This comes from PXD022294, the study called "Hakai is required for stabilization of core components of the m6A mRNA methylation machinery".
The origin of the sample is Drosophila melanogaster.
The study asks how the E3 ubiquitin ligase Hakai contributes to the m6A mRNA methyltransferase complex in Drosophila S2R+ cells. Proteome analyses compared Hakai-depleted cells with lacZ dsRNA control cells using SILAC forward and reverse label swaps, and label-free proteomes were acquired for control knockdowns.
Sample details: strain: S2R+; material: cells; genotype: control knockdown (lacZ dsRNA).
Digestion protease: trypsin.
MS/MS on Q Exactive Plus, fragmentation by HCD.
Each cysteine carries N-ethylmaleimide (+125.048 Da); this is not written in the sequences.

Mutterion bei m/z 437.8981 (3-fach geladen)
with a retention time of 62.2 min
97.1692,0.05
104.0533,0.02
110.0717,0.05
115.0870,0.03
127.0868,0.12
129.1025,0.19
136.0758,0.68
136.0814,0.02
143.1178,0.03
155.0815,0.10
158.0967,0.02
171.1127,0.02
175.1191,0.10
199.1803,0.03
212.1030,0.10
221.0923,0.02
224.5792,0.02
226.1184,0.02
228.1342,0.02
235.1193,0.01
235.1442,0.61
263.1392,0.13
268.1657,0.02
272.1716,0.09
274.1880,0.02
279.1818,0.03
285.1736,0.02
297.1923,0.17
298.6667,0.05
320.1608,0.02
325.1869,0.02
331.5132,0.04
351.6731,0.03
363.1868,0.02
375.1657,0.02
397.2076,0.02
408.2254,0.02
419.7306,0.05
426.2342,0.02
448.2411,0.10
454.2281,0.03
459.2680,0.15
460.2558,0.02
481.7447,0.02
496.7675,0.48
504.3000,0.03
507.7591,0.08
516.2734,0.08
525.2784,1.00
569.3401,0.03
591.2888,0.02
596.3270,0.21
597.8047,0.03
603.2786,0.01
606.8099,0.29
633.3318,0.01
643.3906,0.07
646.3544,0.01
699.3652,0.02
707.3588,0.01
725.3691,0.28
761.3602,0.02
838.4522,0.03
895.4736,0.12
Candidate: VYGPGIEHGQVR [99%]
Precursor mass error: -0.5 ppm | Bond coverage: 10 of 11 | Protein: Filamin-A (cher, Q9VEN1) | Location: 1033-1044 | Protein's organism: Drosophila melanogaster | Observed mass: 1310.672 Da
Identified fragments: y10 2+ 525.2784, Y immonium 136.0758, a2 235.1442, y9 2+ 496.7675, y11 2+ 606.8099, y6 725.3691, y5 596.3270, y4 459.2680, b2 263.1392, internal-GP-CO 127.0868, y8 895.4736, internal-GPG 212.1030, internal-GP 155.0815, y8 2+ 448.2411, y1 175.1191, y10-H2O 2+ 516.2734, H immonium 110.0717, y5 2+ 298.6667, y7 2+ 419.7306, y9 3+ 331.5132, y7 838.4522, y11-H2O 2+ 597.8047, internal-GI-CO 143.1178, internal-YG 221.0923, internal-PGIEHG 591.2888, internal-GI 171.1127, y6 2+ 363.1868, b3 320.1608, internal-GPGI 325.1869, internal-PGIE 397.2076, y2 274.1880, internal-YGPG 375.1657, internal-PGI 268.1657, internal-QV 228.1342, y6-H2O 707.3588